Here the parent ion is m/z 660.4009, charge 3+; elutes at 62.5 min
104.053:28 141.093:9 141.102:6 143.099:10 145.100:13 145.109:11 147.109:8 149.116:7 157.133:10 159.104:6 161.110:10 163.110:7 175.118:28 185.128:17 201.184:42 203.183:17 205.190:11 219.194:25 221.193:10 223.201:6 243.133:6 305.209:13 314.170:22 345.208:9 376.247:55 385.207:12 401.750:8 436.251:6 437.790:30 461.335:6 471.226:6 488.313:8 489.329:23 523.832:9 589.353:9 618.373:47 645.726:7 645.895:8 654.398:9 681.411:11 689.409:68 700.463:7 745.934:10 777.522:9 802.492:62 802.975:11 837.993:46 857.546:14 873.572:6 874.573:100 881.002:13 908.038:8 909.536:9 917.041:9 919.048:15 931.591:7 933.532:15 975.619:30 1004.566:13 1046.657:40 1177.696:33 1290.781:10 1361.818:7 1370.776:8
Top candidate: (itraq8)-ALEALMATPGLK(itraq8)R (99%)
PTMs: an iTRAQ 8-plex tag on the N-terminus and an iTRAQ 8-plex tag on K12; Molecular formula: C74[13C]14H155N23[15N]2O23S; Calculated mass: 1978.1859 Da; Precursor mass error: -2.5 ppm; Matched intensity: 67%
Annotated peaks: M immonium = 104.053, internal-AL-CO = 157.133, y1 = 175.118, internal-AL = 185.128, internal-LE = 243.133, cleaved tag = 305.209, internal-LEA = 314.170, b1 = 376.247, y5^2+ = 437.790, a2 = 461.335, y6^2+ = 488.313, b2 = 489.329, y7^2+ = 523.832, y8^2+ = 589.353, b3 = 618.373, y9^2+ = 645.895, parent-H2O^3+ = 654.398, y10^2+ = 681.411, b4 = 689.409, internal-PGLK(itraq8) = 700.463, y11^2+ = 745.934, y4 = 777.522, b5 = 802.492, y5-NH3 = 857.546, y5 = 874.573, b6 = 933.532, y6 = 975.619, b7 = 1004.566, y7 = 1046.657, y8 = 1177.696, y9 = 1290.781, y10 = 1361.818

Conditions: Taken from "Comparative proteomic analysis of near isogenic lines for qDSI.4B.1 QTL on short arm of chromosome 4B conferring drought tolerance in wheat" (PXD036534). Species of origin: Triticum aestivum. Experimental condition: strain: near-isogenic line pair qDSI.4B.1-8; material: flag leaf; time: 7 days after anthesis; fraction: 8. Peptides were generated by digestion with trypsin. These spectra were measured on Q Exactive HF.